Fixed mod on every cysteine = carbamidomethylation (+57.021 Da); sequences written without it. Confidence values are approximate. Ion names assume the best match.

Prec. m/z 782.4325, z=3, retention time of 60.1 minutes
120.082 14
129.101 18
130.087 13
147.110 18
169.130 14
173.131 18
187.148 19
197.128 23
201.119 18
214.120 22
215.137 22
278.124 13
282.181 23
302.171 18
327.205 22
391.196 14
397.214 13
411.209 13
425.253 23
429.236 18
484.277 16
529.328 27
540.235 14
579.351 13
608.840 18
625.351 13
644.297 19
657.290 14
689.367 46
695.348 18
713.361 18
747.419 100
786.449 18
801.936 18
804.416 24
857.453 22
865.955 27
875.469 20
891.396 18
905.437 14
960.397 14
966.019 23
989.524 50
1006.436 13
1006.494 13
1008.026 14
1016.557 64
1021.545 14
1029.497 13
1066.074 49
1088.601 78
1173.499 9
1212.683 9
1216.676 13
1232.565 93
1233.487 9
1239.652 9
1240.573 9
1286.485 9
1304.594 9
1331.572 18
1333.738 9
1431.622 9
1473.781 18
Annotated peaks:
m/z 747.419: y7
m/z 875.469: y8
m/z 989.524: y9
m/z 1088.601: y10
m/z 1216.676: y11
m/z 608.840: y11 2+
m/z 801.936: y15 2+
m/z 865.955: y16 2+
m/z 966.019: y18 2+
m/z 1016.557: y19 2+
m/z 1066.074: y20 2+
m/z 215.137: b2
m/z 857.453: y8-H2O
m/z 429.236: y8-H2O 2+
m/z 1008.026: y19-NH3 2+
m/z 197.128: b2-H2O
m/z 484.277: b5-H2O
m/z 187.148: a2
m/z 214.120: internal-VN
m/z 302.171: internal-TVT
m/z 120.082: imm F
Match: LTVTSLQESGLKVNQPASFAVR (0.90)
Modified residues: none
Molecular formula: C103H173N29O33
Mass error: +0.3 ppm
Explained intensity: 46%
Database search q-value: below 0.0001
Precursor neutral mass: 2344.276 Da

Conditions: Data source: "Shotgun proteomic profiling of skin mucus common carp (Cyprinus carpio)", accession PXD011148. Species of origin: Cyprinus carpio. Sample details: material: skin mucus; treatment: Ichthyophthirius multifiliis exposure by cohabitation; time: 9 days post-exposure; group: exposed 9 days. The digesting enzyme was trypsin. Mass spectrometer: TripleTOF 5600.